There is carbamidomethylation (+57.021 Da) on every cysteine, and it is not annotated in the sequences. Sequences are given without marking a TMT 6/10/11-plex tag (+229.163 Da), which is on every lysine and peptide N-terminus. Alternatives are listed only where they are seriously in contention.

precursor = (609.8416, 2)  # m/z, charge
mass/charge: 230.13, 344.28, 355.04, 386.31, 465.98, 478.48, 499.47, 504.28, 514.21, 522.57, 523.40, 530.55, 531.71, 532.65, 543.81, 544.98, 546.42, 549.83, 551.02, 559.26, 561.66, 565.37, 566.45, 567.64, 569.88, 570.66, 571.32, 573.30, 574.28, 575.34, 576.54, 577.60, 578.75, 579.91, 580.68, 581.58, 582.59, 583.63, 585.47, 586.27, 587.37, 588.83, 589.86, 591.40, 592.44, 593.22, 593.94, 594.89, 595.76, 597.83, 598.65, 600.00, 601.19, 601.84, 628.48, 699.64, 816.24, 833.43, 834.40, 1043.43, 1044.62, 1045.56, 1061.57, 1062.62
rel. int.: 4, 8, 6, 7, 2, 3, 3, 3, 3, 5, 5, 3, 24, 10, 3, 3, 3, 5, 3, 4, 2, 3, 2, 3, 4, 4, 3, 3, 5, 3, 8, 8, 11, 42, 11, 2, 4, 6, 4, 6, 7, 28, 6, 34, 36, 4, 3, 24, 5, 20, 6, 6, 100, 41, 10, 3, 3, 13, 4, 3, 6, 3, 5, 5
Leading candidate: RLESSGAGGR - 0.98
Calculated monoisotopic mass: 1217.6679 Da
Precursor mass error: +0.6 ppm
Backbone bonds with an ion: 5 of 9
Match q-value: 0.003
Neutral mass: 1217.669 Da
Residues whose order the peaks leave open: S5-G9
Assignments: 504.28 = y6, 591.40 = y7, 833.43 = y9, 386.31 = b1, 499.47 = b2, 628.48 = b3, 1044.62 = b9, 573.30 = y7-H2O, 574.28 = y7-NH3, 601.19 = precursor-H2O(2+), 834.40 = y9 M+1, 1045.56 = b9 M+1

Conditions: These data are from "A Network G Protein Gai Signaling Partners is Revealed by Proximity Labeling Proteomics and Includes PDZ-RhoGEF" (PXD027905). The sample was obtained from Homo sapiens. Digestion: trypsin. The measurements used Orbitrap Fusion as the mass spectrometer and CID for fragmentation. Fragments were measured at unit resolution, so match them within 0.5 m/z.